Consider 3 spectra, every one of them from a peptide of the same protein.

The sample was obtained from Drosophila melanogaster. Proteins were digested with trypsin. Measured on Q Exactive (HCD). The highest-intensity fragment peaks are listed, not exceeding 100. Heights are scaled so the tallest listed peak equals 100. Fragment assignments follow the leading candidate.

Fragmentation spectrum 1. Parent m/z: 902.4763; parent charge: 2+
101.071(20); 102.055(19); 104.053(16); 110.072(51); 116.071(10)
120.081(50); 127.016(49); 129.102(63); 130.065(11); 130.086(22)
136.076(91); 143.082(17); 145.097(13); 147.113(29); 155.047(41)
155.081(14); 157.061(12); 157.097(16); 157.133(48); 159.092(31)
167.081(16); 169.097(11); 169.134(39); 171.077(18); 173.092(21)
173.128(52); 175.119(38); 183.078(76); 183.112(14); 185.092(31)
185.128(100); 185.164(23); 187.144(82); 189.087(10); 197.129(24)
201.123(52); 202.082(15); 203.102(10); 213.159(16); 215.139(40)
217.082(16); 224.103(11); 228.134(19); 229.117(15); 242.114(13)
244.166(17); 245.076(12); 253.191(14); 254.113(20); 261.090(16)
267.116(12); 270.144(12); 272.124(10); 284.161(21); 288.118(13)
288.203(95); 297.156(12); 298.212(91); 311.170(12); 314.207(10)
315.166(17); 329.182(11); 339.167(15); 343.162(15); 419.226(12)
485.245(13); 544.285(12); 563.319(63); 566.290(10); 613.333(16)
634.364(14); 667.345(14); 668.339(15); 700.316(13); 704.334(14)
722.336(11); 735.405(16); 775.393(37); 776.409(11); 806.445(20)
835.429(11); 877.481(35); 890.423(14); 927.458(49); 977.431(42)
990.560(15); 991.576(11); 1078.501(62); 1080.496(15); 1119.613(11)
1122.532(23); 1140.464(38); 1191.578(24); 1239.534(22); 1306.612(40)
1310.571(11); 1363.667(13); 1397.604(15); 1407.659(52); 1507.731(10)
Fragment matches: y1 (175.119); y2 (288.203); y7 (775.393); y8 (890.423); y10 (1078.501); y11 (1191.578); y12 (1306.612); y13 (1407.659); y13^2+ (704.334); b2 (185.128); b3 (298.212); a2 (157.133); internal DAT (288.118); internal LVT (314.207); E immonium (102.055)
Assignment: AILVTN(deam)LTSDATEADLR (90%)

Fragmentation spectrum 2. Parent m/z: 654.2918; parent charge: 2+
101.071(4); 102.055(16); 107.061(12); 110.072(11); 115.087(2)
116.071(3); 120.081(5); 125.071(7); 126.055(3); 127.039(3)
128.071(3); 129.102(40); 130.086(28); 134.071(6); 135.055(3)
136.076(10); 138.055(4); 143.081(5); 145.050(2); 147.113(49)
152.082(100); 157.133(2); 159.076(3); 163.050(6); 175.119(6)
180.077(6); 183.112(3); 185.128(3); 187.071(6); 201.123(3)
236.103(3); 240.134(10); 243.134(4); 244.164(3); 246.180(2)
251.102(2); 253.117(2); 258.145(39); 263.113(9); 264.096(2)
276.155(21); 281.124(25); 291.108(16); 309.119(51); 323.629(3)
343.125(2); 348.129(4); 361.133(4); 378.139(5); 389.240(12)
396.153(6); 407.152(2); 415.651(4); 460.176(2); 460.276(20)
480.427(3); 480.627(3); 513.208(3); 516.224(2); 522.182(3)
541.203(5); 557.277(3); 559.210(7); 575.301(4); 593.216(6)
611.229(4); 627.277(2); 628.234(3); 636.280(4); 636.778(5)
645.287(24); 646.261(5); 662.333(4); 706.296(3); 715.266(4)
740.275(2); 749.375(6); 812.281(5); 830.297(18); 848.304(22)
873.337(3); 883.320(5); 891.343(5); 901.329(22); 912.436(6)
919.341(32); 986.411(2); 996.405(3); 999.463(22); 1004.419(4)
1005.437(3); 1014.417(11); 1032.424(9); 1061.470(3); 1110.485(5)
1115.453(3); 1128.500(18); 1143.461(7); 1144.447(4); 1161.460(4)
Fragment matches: y1 (147.113); y2 (276.155); y3 (389.240); y4 (460.276); y5 (575.301); y6 (662.333); y7 (749.375); y8 (912.436); y9 (999.463); y10 (1128.500); b1 (180.077); b2 (309.119); b3 (396.153); b4 (559.210); b5^2+ (323.629); b7 (848.304); b8 (919.341); b8^2+ (460.176); b9 (1032.424); b10 (1161.460); y1-H2O (129.102); y1-NH3 (130.086); y2-H2O (258.145); y10-H2O (1110.485); b2-H2O (291.108); b3-H2O (378.139); b4-H2O (541.203); b5-H2O (628.234); b6-H2O (715.266); b7-H2O (830.297); b7-H2O^2+ (415.651); b8-H2O (901.329); b9-H2O (1014.417); b10-H2O (1143.461); a1 (152.082); a2 (281.124); a8 (891.343); precursor-H2O^2+ (645.287); internal AL-CO (157.133); internal DA-CO (159.076); internal AL (185.128); internal DA (187.071); internal LE (243.134); internal SY (251.102); internal SSDA (361.133); E immonium (102.055); H immonium (110.072); Y immonium (136.076)
Assignment: (ac)-HESYSSDALEK (85%)

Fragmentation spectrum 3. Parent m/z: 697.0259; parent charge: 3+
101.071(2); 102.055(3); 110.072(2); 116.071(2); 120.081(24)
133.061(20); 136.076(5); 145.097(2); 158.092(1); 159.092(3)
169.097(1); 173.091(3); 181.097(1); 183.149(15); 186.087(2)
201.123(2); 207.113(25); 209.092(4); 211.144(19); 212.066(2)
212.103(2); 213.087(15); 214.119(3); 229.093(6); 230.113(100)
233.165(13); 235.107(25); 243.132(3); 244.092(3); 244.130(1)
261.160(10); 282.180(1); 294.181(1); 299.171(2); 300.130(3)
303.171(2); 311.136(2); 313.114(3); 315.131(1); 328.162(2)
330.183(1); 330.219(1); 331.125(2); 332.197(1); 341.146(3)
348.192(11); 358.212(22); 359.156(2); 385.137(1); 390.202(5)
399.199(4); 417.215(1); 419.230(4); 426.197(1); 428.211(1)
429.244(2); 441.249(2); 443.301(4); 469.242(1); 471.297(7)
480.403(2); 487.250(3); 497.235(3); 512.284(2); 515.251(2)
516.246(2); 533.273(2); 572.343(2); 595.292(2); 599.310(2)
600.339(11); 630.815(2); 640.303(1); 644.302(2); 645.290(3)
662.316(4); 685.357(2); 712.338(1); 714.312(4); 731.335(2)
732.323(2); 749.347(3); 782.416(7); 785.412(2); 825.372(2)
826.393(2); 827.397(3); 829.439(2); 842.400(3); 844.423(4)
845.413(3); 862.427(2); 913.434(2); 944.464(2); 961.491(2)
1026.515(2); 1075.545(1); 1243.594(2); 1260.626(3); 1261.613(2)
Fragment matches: y1 (133.061); y2 (230.113); y3 (359.156); y7 (829.439); b2 (235.107); b3 (348.192); b4 (419.230); b5 (533.273); b6 (662.316); b7 (749.347); b8 (862.427); b9 (961.491); b10 (1075.545); b12 (1260.626); y2-H2O (212.103); y2-NH3 (213.087); y3-H2O (341.146); b3-H2O (330.183); b5-NH3 (516.246); b6-H2O (644.302); b6-NH3 (645.290); b7-H2O (731.335); b7-NH3 (732.323); b8-H2O (844.423); b8-NH3 (845.413); b9-NH3 (944.464); b12-NH3 (1243.594); a2 (207.113); internal AN-CO (158.092); internal AP (169.097); internal PI-CO (183.149); internal AN (186.087); internal SI (201.123); internal PI (211.144); internal VN (214.119); internal NN (229.093); internal FL-CO (233.165); internal IE (243.132); internal NE (244.092); internal FL (261.160); internal API (282.180); internal LAN (299.171); internal NNA (300.130); internal NES-H2O (313.114); internal ANE (315.131); internal VNN (328.162); internal NES (331.125); internal FLA (332.197); internal PIF (358.212); internal FIE (390.202); internal VNNA (399.199); internal LANE (428.211); internal IVNN (441.249); internal PIFI (471.297); internal PIFIE (600.339); E immonium (102.055); F immonium (120.081)
Assignment: SFLANESIVNNAPIFIEPN (99%)

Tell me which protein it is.
DNA-binding protein modulo (mod, P13469).

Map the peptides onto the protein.
HESYSSDALEK (350-360), AILVTNLTSDATEADLR (421-437), SFLANESIVNNAPIFIEPN (469-487).

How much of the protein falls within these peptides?
47 of 542 residues covered (9%).